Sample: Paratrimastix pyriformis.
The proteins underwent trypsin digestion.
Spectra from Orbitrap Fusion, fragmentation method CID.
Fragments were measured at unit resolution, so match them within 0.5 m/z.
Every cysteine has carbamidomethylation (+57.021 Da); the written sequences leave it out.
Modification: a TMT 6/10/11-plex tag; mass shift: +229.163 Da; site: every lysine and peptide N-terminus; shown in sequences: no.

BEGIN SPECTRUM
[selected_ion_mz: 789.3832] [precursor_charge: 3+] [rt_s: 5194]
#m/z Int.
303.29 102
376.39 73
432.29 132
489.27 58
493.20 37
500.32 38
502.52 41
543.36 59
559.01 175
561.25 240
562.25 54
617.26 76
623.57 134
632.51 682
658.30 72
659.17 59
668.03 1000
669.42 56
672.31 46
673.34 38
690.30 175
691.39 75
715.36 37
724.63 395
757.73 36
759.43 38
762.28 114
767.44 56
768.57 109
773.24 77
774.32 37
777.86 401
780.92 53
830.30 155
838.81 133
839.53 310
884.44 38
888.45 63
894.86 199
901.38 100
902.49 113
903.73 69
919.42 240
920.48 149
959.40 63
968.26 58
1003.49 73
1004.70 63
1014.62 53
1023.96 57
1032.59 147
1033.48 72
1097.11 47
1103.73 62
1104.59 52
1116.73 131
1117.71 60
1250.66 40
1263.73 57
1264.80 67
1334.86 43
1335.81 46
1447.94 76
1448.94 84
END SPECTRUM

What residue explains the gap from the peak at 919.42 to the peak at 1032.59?
The separation is 113.17, consistent with leucine or isoleucine (L/I) at residue mass 113.08.

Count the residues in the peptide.
The peptide is 19 residues long.

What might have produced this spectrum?
AAQGTTEDLM(ox)ALQTEEEQR
Certainty: firm, 99%

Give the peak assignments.
y2 = 303.29, y3 = 432.29, b3 = 500.32, b9++ = 559.01, y4 = 561.25, y4 M+1 = 562.25, b10-H2O++ = 623.57, b10++ = 632.51, b5 = 658.30, b11++ = 668.03, y5-H2O = 672.31, y5 = 690.30, y5 M+1 = 691.39, b12++ = 724.63, b6 = 759.43, b14-H2O++ = 830.30, b14++ = 838.81, b7 = 888.45, y7-H2O = 901.38, y7-NH3 = 902.49, y7 = 919.42, y7 M+1 = 920.48, b16++ = 968.26, b8 = 1003.49, y8-H2O = 1014.62, y8 = 1032.59, y9 = 1103.73, y9 M+1 = 1104.59, b9 = 1116.73, b9 M+1 = 1117.71, y10 = 1250.66, b10 = 1263.73, b11 = 1334.86, b12 = 1447.94, b12 M+1 = 1448.94

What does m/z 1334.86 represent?
The ion b11 accounts for m/z 1334.86: the first 11 residues (AAQGTTEDLMA), charge 1+.

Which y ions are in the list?
y2, y3, y4, y5, y7, y8, y9 and y10.

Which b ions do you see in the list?
b3, b5, b6, b7, b8, b9, b10, b11, b12, b14 and b16.

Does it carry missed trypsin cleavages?
Zero missed sites.